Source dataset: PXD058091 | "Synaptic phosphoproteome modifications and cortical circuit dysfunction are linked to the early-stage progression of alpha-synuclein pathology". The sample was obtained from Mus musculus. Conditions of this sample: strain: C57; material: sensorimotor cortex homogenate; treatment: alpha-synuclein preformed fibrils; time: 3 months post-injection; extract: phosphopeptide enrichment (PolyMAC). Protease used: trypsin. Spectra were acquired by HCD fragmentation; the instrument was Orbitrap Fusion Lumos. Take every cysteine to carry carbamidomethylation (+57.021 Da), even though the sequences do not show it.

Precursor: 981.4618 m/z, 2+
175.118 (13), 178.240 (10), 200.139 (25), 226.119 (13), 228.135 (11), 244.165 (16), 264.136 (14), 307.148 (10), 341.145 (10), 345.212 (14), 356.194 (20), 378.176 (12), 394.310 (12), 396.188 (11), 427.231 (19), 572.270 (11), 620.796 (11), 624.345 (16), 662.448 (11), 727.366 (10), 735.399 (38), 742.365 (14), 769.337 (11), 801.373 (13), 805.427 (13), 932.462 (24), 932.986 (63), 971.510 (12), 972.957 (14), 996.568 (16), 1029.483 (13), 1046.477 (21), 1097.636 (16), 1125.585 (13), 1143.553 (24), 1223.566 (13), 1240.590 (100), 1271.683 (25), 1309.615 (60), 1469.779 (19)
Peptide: NIQAKS(+79.97)PPPMNLGMNNR
Confidence: high, 99%
Modified residues: phosphorylation on S6; Precursor error: +4.0 ppm; Intensity explained: 50%; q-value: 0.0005; Protein: Myocyte-specific enhancer factor 2C (Mef2c, Q8CFN5); Location: 235-251; Protein's organism: Mus musculus; Neutral mass: 1960.909 Da; Order not fixed by the main ion series: N1-I2, K5-S6, P9-N16
Peak identities: y11 = 1240.59; y12-H3PO4 = 1309.62; a2 = 200.14; y10 = 1143.55; parent-H3PO4 2+ = 932.46; y9 = 1046.48; b3 = 356.19; b4 = 427.23; b6-H3PO4 = 624.35; parent-NH3 2+ = 972.96; y1 = 175.12; y11-NH3 = 1223.57; b7-H2O = 801.37; y11 2+ = 620.80; b2 = 228.14; y10 2+ = 572.27